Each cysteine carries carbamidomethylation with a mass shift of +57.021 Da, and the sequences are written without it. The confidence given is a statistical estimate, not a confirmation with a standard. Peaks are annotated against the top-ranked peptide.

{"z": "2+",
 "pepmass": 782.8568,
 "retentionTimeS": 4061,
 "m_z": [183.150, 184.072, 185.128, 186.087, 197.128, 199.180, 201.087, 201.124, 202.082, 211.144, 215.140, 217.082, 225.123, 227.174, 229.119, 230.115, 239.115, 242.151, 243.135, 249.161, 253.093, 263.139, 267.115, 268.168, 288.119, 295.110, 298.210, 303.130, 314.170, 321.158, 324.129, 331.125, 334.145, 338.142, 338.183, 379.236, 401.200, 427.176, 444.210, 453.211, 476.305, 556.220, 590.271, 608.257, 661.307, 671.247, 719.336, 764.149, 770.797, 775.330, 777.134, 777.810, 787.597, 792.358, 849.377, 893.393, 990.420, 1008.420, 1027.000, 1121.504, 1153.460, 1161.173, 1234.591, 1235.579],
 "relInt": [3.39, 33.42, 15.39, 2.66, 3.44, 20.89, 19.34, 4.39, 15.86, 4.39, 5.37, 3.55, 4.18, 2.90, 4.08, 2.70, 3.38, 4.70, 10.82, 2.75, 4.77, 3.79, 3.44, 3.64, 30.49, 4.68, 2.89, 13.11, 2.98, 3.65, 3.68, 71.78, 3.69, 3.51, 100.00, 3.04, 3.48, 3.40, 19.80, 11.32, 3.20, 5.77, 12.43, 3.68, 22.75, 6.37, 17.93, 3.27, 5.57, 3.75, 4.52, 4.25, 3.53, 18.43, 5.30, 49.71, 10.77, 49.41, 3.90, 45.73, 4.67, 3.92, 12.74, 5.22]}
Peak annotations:
ion	m/z
y2	338.183
y3	453.211
y4	590.271
y5	661.307
y7	893.393
y8	1008.420
y9	1121.504
y10	1234.591
b2	202.082
b3	331.125
b4	444.210
y2-NH3	321.158
y8-H2O	990.420
b2-H2O	184.072
a3	303.130
internal LL-CO	199.180
internal AE	201.087
internal LD-CO	201.124
internal EL-CO	215.140
internal DT	217.082
internal EL-H2O	225.123
internal LL	227.174
internal LD	229.119
internal EL	243.135
internal HD	253.093
internal AEL	314.170
internal AHD	324.129
Peptide: (+43.01)-SAELLDTMAHDYR
Estimated probability: 0.90
Modified residues: carbamylation on the N-terminus
Theoretical neutral mass: 1563.6988 Da
Precursor mass error: +0.2 ppm
Explained intensity: 73%
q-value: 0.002
Order taken from the database: S1-A2, T7-M8, Y12-R13

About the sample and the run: Experimental condition: organism: Escherichia coli prey with Bdellovibrio bacteriovorus predator; strain: B. bacteriovorus HD100 Δbd0875 on E. coli S17-1; material: empty bdelloplasts enriched by Percoll gradient; genotype: predator deletion of bd0875 (MIDAS adhesin). Peptides were produced with trypsin as the protease. Mass spectrometer: Q Exactive. Fragmentation method: HCD.